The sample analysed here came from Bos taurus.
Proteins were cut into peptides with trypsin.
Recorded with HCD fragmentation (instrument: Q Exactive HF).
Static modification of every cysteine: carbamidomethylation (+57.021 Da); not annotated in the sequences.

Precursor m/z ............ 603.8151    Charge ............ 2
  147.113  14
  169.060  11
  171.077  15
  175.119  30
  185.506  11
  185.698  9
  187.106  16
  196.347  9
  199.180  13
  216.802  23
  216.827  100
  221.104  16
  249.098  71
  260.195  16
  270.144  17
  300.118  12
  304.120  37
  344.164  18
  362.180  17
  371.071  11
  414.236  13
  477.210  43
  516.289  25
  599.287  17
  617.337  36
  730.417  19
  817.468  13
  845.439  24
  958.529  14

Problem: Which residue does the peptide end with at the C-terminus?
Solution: It is arginine (R).

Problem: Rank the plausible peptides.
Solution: (-17.03)-QHLDITGGQVR (prob. 0.99)

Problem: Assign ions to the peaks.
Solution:
175.12 y1+ +R
516.29 y5+
617.34 y6+ +T
730.42 y7+ +I
845.44 y8+ +D
958.53 y9+ +L
249.10 b2+ +(-17.03)-QH
362.18 b3+ +L
477.21 b4+ +D
221.10 a2+

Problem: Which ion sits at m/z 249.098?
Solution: Identity of m/z 249.098: b2+ - the first 2 residues (QH), charge 1+.